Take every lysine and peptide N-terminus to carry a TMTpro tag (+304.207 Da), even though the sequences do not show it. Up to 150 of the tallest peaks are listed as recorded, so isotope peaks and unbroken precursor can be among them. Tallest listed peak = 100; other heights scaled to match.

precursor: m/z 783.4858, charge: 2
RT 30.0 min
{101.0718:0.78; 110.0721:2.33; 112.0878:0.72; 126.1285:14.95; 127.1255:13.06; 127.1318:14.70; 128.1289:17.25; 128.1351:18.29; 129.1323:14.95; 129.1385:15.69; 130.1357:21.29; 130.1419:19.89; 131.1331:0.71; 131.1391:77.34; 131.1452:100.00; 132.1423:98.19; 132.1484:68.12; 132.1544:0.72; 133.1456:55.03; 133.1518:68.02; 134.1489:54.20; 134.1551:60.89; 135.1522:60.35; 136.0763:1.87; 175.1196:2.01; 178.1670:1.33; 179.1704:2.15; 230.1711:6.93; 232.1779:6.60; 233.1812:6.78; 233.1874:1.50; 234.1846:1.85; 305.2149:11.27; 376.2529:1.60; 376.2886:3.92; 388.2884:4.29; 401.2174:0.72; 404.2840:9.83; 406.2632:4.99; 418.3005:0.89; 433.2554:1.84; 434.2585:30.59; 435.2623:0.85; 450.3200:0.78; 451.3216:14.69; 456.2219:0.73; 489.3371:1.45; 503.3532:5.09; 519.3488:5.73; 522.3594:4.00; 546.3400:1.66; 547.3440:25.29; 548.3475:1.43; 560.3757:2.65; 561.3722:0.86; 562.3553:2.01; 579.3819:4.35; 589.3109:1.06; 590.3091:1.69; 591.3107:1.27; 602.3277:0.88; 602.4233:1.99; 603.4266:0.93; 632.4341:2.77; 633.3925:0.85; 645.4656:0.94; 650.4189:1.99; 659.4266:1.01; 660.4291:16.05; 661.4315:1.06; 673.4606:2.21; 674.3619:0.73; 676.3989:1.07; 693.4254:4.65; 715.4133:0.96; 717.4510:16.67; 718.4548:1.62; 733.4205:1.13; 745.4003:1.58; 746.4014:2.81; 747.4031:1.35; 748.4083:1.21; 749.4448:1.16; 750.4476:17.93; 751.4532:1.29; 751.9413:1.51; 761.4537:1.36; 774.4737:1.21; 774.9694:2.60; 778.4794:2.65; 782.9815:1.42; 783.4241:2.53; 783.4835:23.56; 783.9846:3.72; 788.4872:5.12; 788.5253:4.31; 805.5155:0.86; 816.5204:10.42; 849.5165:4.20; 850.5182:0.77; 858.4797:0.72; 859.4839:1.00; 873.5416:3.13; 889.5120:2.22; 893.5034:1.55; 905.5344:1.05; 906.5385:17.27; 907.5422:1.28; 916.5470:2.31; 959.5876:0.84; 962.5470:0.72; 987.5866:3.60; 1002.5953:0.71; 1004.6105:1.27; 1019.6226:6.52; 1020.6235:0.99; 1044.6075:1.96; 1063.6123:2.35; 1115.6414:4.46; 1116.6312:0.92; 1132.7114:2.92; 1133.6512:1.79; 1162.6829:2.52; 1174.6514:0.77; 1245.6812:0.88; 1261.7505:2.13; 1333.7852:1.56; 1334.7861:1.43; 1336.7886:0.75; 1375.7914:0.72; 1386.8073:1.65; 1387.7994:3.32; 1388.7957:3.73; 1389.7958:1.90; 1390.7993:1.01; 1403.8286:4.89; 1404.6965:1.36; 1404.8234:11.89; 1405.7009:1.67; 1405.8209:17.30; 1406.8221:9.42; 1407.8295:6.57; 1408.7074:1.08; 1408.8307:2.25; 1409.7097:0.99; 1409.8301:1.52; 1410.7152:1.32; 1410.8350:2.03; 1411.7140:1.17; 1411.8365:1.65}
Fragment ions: y1+ at 451.3216, y2+ at 579.3819, y3+ at 693.4254, y4+ at 750.4476, y5+ at 849.5165, y6+ at 906.5385, y7+ at 1019.6226, y8+ at 1132.7114, b1+ at 434.2585, b2+ at 547.3440, b3+ at 660.4291, b4+ at 717.4510, b5+ at 816.5204, b6+ at 873.5416, b7+ at 987.5866, b8+ at 1115.6414, y2-H2O+ at 561.3722, y2-NH3+ at 562.3553, y3-NH3+ at 676.3989, y4-NH3+ at 733.4205, y6-NH3+ at 889.5120, y7-NH3+ at 1002.5953, a1+ at 406.2632, a2+ at 519.3488, a3+ at 632.4341, a5+ at 788.5253, a7+ at 959.5876, prec-H2O++ at 774.4737, prec-NH3++ at 774.9694, prec++ at 783.4835, immonium Q at 101.0718, tag ion at 305.2149, tag reporter at 126.1285, tag reporter at 127.1255, tag reporter at 127.1318, tag reporter at 128.1289, tag reporter at 128.1351, tag reporter at 129.1323, tag reporter at 129.1385, tag reporter at 130.1357, tag reporter at 130.1419, tag reporter at 131.1331, tag reporter at 131.1391, tag reporter at 131.1452, tag reporter at 132.1423, tag reporter at 132.1484, tag reporter at 132.1544, tag reporter at 133.1456, tag reporter at 133.1518, tag reporter at 134.1489, tag reporter at 134.1551, tag reporter at 135.1522, b1+ iso1 at 435.2623, b2+ iso1 at 548.3475, b3+ iso1 at 661.4315, b4+ iso1 at 718.4548, y4+ iso1 at 751.4532, prec++ iso1 at 783.9846, y5+ iso1 at 850.5182, y6+ iso1 at 907.5422, y7+ iso1 at 1020.6235
Hits: {"EIIGVGNQK": "99%"}
PTMs: only the fixed ones
Monoisotopic mass: 1564.9434 Da
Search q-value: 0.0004
Order not shown by the fragments: none
Probably co-isolated: VVGLDQQAK/2 at m/z 783.48, with b2+ at 503.3532, y2+ at 522.3594, b3+ at 560.3757, y3+ at 650.4189, b4+ at 673.4606, y4+ at 778.4794, b5+ at 788.4872, y5+ at 893.5034, b6+ at 916.5470, b7+ at 1044.6075, y7+ at 1063.6123, y8+ at 1162.6829

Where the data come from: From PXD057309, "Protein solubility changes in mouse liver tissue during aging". The sample was taken from Mus musculus. Liver fractions run on short gels, in-gel trypsin digestion, TMT 18-plex labelling, pooled, basic pH reverse-phase offline fractionation, nano C18 acidic LC-MS/MS (90 min) in data-dependent HCD mode. Sample details: run type: fraction series; material: liver; fraction: 48. Digested with trypsin. The peptide ions were fragmented by HCD; the mass spectrometer was Orbitrap Exploris 480.